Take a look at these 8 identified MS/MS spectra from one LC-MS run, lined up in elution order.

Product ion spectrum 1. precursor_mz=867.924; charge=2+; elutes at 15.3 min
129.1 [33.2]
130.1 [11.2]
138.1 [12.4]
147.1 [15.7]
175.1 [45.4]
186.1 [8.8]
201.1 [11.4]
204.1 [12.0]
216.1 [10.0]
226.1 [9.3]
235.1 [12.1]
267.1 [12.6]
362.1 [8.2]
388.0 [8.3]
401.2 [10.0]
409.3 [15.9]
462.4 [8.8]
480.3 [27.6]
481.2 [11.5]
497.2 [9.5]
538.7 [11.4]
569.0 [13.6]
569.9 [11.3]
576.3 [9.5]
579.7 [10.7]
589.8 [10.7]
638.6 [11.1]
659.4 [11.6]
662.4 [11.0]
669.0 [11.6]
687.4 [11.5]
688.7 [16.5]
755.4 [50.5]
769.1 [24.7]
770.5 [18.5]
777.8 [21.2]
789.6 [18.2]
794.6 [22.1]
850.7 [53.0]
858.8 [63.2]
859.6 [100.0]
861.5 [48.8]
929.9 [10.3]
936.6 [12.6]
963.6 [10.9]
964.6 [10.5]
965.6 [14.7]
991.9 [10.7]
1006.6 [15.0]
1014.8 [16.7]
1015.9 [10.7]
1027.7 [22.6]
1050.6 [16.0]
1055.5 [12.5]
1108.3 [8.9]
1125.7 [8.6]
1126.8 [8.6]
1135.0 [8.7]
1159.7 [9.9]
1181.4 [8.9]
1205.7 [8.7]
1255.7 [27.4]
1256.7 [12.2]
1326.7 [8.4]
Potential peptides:
#1 FCVYTRQEVEAPHR, 99%
Explained peaks: y1 at 175.1 | y3 at 409.3 | y4-H2O at 462.4 | y4 at 480.3 | y4 M+1 at 481.2 | b6 at 770.5 | y13^2+ at 794.6 | precursor-H2O^2+ at 858.8 | y8 at 965.6 | b8 at 1027.7 | y10-NH3 at 1205.7 | b10 at 1255.7 | b10 M+1 at 1256.7 | b11 at 1326.7

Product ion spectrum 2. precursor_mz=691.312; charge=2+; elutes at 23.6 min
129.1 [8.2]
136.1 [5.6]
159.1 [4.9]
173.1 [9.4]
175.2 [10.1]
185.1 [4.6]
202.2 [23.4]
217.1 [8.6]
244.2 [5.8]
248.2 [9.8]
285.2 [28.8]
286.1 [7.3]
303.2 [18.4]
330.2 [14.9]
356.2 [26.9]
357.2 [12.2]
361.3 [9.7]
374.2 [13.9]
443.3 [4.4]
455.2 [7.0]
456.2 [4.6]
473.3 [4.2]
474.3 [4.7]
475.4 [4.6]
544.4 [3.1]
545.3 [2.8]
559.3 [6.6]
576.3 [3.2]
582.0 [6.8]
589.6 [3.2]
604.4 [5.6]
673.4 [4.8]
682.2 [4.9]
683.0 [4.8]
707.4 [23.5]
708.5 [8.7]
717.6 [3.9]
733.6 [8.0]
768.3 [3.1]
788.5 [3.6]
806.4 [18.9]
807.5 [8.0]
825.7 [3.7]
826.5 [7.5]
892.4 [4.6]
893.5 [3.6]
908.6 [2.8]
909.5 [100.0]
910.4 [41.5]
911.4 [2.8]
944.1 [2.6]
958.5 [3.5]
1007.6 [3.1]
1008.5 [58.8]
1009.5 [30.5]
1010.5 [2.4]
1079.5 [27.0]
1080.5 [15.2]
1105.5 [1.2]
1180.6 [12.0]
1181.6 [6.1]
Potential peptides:
#1 SNTAVCVCNESVR, 98%
Explained peaks: y1 at 175.2 | b2-NH3 at 185.1 | b2 at 202.2 | b3-H2O at 285.2 | b3 at 303.2 | b4-H2O at 356.2 | y3 at 361.3 | b4 at 374.2 | b6-NH3 at 559.3 | b6 at 576.3 | y5 at 604.4 | y6 at 707.4 | y6 M+1 at 708.5 | y7-H2O at 788.5 | y7 at 806.4 | y7 M+1 at 807.5 | y8 at 909.5 | y8 M+1 at 910.4 | y9 at 1008.5 | y9 M+1 at 1009.5 | y10 at 1079.5 | y10 M+1 at 1080.5 | y11 at 1180.6 | y11 M+1 at 1181.6

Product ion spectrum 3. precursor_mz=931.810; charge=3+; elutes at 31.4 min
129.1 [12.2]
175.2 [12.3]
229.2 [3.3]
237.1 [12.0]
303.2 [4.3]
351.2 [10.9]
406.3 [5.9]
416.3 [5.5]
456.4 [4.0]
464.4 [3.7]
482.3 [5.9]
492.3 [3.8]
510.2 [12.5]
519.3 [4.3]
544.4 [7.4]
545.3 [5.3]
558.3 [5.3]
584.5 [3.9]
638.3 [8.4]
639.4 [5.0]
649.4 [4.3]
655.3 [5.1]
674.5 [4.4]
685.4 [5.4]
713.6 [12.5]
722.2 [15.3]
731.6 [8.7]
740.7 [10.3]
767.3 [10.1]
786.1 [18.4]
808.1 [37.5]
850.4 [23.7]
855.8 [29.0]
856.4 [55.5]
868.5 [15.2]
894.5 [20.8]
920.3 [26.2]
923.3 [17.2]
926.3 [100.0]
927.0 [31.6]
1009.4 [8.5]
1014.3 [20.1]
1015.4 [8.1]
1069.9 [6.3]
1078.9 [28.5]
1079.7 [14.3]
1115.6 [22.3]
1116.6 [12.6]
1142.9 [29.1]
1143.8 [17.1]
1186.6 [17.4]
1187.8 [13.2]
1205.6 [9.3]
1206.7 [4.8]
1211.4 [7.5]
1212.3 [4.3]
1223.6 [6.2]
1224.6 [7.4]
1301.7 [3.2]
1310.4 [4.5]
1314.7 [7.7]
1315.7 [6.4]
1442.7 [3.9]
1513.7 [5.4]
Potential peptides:
#1 LDGSHQELETLKQQAGQEQEKLQR, 99%
Explained peaks: y1 at 175.2 | b2 at 229.2 | y2 at 303.2 | y3 at 416.3 | a5 at 482.3 | b5-H2O at 492.3 | b5 at 510.2 | y4 at 544.4 | y9^2+ at 558.3 | b6 at 638.3 | y5-H2O at 655.3 | y12^2+ at 722.2 | b13-H2O^2+ at 731.6 | b13^2+ at 740.7 | b7 at 767.3 | y13^2+ at 786.1 | y20^3+ at 808.1 | y22^3+ at 855.8 | b16^2+ at 868.5 | y23^3+ at 894.5 | b9 at 1009.4 | y17^2+ at 1014.3 | y18^2+ at 1078.9 | y9 at 1115.6 | y9 M+1 at 1116.6 | y19^2+ at 1142.9 | y10 at 1186.6 | y10 M+1 at 1187.8 | b11-H2O at 1205.6 | b11-H2O M+1 at 1206.7 | y20^2+ at 1211.4 | b11 at 1223.6 | b23^2+ at 1310.4 | y11 at 1314.7 | y11 M+1 at 1315.7 | y12 at 1442.7

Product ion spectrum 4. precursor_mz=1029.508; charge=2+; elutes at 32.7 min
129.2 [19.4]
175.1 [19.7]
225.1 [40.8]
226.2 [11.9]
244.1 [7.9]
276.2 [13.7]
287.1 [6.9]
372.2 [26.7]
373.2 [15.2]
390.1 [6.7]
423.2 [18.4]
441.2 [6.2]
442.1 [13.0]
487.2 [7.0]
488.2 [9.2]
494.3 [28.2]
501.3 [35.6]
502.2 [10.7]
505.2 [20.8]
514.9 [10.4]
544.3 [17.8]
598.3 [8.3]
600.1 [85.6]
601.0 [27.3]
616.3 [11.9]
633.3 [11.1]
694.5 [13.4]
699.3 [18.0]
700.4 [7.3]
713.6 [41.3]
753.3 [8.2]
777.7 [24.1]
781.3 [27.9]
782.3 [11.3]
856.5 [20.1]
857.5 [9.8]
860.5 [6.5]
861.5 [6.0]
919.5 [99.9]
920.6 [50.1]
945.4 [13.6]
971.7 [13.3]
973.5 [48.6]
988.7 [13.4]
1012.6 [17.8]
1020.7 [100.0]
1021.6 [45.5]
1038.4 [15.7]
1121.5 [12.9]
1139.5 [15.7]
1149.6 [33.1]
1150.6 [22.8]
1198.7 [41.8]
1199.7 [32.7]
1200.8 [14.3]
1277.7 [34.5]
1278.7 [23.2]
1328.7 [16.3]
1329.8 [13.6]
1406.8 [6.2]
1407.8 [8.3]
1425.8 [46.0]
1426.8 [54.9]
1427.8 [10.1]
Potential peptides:
#1 DCGNDKPPLFDAQVGKPTR, 99%
Explained peaks: y1 at 175.1 | y2 at 276.2 | b4-H2O at 372.2 | y3 at 373.2 | b4 at 390.1 | b5-H2O at 487.2 | b5-NH3 at 488.2 | y4 at 501.3 | y4 M+1 at 502.2 | b5 at 505.2 | b10^2+ at 544.3 | b6-NH3 or y11^2+ at 616.3 | b6 at 633.3 | y13^2+ at 713.6 | y14^2+ at 777.7 | y8 at 856.5 | y8 M+1 at 857.5 | precursor-H2O^2+ at 1020.7 | y12 at 1328.7 | y12 M+1 at 1329.8 | y13-H2O at 1407.8 | y13 at 1425.8

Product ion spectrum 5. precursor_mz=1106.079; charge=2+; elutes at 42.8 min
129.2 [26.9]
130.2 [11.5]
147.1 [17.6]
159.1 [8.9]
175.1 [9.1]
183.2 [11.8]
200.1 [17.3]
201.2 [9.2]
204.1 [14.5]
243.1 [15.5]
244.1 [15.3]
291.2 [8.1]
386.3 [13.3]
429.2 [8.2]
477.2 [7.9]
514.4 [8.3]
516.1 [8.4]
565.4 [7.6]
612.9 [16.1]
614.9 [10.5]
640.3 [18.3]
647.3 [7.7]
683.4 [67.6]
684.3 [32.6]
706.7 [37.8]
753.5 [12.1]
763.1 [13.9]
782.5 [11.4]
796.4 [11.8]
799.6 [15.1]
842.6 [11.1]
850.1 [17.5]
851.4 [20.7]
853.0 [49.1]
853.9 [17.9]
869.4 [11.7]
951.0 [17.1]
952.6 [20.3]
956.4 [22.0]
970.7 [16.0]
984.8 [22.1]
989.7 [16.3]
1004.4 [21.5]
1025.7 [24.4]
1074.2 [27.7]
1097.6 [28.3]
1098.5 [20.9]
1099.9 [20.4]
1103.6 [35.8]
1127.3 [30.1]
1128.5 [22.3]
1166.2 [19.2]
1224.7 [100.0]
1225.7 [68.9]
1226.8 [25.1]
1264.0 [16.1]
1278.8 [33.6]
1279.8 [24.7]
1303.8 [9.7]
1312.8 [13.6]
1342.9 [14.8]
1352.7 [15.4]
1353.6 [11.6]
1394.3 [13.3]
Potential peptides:
#1 STVDNTGLAQPPPHIPVTPNR, 90%
Explained peaks: y1 at 175.1 | y3 at 386.3 | y11^2+ at 612.9 | a7 at 647.3 | y6 at 683.4 | y6 M+1 at 684.3 | y7 at 796.4 | b9-NH3 at 842.6 | y10 at 1127.3 | y10 M+1 at 1128.5 | y11 at 1224.7 | y11 M+1 at 1225.7 | b13 at 1278.8 | b13 M+1 at 1279.8 | y12 at 1352.7 | y12 M+1 at 1353.6

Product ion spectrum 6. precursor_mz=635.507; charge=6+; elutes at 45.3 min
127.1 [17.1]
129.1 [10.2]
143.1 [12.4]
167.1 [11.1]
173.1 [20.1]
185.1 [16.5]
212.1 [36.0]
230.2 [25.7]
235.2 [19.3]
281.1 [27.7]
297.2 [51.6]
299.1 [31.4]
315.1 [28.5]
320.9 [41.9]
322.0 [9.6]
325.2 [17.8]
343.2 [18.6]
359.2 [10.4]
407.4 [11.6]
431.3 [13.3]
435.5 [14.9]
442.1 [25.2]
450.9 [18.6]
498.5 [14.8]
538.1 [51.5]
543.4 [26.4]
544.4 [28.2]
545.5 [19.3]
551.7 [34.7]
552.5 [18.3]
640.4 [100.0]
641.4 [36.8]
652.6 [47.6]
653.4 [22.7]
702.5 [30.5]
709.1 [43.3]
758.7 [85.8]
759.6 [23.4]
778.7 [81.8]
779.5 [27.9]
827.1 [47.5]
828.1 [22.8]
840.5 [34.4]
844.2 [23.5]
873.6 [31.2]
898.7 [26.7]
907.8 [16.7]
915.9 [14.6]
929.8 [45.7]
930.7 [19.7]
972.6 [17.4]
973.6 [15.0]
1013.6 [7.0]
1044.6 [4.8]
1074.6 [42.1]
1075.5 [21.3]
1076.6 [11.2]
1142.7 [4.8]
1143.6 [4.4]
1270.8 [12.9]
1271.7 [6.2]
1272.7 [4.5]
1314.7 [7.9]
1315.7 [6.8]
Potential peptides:
#1 GDGLVAPRPGSVAHPPHVIPNSPPSTPVPHSLPPSPSR, 90%
Explained peaks: b2 at 173.1 | b3-H2O at 212.1 | b3 at 230.2 | y6^2+ at 320.9 | b4-H2O at 325.2 | b4 at 343.2 | y3 at 359.2 | y10^2+ at 538.1 | y5 at 543.4 | y6 at 640.4 | y6 M+1 at 641.4 | b20^3+ at 652.6 | y15^2+ at 778.7 | y16^2+ at 827.1 | y8 at 840.5 | b19^2+ at 929.8 | y10 at 1074.6 | y10 M+1 at 1075.5 | y12 at 1270.8 | y12 M+1 at 1271.7 | b14 at 1314.7 | b14 M+1 at 1315.7

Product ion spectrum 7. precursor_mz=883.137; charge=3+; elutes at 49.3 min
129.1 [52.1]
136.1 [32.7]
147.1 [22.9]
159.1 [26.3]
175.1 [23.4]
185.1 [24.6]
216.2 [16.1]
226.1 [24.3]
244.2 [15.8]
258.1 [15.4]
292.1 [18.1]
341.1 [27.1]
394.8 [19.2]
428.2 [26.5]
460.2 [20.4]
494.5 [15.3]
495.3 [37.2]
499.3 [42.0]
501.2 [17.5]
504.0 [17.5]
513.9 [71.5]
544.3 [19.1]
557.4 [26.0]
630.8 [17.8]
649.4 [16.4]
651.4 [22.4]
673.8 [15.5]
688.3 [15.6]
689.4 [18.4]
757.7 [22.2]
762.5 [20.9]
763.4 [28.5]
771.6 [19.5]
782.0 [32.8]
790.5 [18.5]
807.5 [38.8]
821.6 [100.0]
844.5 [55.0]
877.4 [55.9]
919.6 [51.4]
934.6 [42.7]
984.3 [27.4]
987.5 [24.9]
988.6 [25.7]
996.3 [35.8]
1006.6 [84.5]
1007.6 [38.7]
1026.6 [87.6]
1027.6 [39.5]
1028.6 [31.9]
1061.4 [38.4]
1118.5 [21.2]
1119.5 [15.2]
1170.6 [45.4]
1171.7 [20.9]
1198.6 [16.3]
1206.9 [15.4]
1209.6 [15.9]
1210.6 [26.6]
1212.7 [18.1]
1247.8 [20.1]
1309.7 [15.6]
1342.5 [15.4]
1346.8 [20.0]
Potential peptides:
#1 RQPIPTLLSPQDMGSPGGSALGSPRK, 90%
Explained peaks: a1 or y1-H2O at 129.1 | y1 at 147.1 | y4^2+ at 244.2 | b8^2+ at 460.2 | b4 at 495.3 | b9^2+ at 504.0 | y11^2+ at 513.9 | y5 at 544.3 | y12^2+ at 557.4 | y14^2+ at 651.4 | y17^2+ at 821.6 | precursor-H2O^3+ at 877.4 | b8 at 919.6 | b9-H2O at 988.6 | b20^2+ at 996.3 | b9 at 1006.6 | b9 M+1 at 1007.6 | y11 at 1026.6 | y11 M+1 at 1027.6 | y13 at 1170.6 | y13 M+1 at 1171.7 | b12 at 1346.8

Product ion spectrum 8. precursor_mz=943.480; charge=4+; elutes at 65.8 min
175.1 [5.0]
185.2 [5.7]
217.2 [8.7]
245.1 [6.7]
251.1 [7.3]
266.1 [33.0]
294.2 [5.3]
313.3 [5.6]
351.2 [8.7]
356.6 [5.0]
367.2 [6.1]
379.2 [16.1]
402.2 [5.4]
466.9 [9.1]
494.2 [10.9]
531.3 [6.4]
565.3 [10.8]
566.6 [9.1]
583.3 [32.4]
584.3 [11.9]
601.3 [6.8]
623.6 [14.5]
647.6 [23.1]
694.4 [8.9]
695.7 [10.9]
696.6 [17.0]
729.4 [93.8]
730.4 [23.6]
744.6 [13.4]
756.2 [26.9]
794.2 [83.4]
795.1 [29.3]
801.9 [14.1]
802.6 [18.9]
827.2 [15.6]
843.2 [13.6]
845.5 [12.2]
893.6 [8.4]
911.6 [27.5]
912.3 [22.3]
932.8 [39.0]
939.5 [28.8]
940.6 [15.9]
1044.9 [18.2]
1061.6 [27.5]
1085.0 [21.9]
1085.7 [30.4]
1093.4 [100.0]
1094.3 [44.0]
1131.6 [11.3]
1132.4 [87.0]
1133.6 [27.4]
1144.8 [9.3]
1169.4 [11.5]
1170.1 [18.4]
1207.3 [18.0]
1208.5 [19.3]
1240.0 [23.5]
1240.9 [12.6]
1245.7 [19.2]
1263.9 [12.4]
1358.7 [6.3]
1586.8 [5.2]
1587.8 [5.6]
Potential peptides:
#1 AGHLDAEASGLRDPPVPPATTDPFLLAESDEAKVQR, 99%
Explained peaks: y1 at 175.1 | b3 at 266.1 | a4 at 351.2 | b4 at 379.2 | y3 at 402.2 | y8^2+ at 466.9 | b5 at 494.2 | y9^2+ at 531.3 | b6 at 565.3 | y5-H2O at 583.3 | y5-H2O M+1 at 584.3 | y5 at 601.3 | y11^2+ at 623.6 | b13^2+ at 647.6 | b7 at 694.4 | y20^3+ at 729.4 | y6 at 730.4 | b15^2+ at 744.6 | b23^3+ or y21-H2O^3+ at 756.2 | b16^2+ at 794.2 | y14^2+ at 801.9 | y7 at 845.5 | y8 at 932.8 | y19^2+ at 1044.9 | y9 at 1061.6 | b22^2+ at 1085.0 | y20^2+ or y31^3+ at 1093.4 | y32^3+ at 1131.6 | y10 at 1132.4 | y33^3+ at 1169.4 | b24^2+ at 1207.3 | y23^2+ at 1240.0 | y11 at 1245.7 | b25^2+ at 1263.9 | y12 at 1358.7 | b16 at 1586.8 | b16 M+1 at 1587.8

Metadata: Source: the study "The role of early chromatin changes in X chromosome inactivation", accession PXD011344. Sample species: Mus musculus. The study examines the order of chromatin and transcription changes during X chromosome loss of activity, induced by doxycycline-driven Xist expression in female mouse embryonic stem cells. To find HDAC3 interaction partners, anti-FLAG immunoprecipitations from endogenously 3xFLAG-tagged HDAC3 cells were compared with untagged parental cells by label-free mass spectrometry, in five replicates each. Conditions of this sample: strain: TX1072 female embryonic stem cell line or derived clone; material: embryonic stem cell nuclear extract; extract: anti-FLAG immunoprecipitation, on-bead digest. Protease for the digest: trypsin. Recorded with HCD fragmentation (instrument: Orbitrap Fusion). Fragment m/z values are accurate only to about 0.5.